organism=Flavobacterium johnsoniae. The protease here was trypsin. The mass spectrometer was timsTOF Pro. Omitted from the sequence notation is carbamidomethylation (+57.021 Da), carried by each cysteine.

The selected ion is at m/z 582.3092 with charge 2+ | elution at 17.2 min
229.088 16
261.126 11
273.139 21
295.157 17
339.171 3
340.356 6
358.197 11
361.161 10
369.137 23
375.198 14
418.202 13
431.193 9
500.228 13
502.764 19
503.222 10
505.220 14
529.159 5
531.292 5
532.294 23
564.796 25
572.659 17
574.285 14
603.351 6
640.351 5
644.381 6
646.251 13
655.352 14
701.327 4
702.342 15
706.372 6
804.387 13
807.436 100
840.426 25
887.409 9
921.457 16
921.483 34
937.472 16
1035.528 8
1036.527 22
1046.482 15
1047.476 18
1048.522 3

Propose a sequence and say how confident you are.
KNNYILENR (99%)

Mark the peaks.
339.171 -> b3-H2O | 418.202 -> y3 | 503.222 -> b4-NH3 | 531.292 -> y4 | 644.381 -> y5 | 807.436 -> y6 | 921.483 -> y7 | 1035.528 -> y8

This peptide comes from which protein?
Amidophosphoribosyltransferase (BKM63_06645, A0A1J7BV29), residues 389 to 397; number of other genes with the same peptide: 1.